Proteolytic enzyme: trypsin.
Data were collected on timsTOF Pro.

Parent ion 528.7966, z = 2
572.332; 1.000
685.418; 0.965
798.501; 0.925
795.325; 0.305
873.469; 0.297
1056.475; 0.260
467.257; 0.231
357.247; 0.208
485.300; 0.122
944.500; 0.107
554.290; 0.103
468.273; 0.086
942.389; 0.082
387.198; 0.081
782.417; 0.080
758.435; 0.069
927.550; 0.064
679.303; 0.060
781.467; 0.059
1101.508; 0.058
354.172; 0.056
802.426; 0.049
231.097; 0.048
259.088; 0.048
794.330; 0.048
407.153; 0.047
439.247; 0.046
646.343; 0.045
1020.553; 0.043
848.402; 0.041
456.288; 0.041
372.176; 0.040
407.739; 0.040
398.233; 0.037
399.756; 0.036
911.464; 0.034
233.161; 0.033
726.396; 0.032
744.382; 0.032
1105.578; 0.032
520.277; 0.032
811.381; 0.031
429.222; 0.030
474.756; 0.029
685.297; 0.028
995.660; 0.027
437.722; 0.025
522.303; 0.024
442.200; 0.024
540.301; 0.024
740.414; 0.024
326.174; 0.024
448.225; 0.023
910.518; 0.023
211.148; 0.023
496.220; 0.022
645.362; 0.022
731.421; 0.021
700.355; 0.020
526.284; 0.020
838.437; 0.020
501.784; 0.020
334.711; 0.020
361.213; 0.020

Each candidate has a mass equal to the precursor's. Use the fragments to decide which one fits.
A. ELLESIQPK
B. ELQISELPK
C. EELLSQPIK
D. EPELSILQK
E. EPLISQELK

(C)

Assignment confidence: high
Labelled peaks: 572.332: y5 | 685.418: y6 | 798.501: y7 | 467.257: b4-H2O | 357.247: y3 | 485.300: y4 | 554.290: b5-H2O | 468.273: y4-NH3 | 927.550: y8 | 781.467: y7-NH3 | 354.172: b3-H2O | 231.097: a2 | 259.088: b2 | 372.176: b3 | 399.756: y7++ | 520.277: p-NH3++ | 910.518: y8-NH3 | 700.355: b6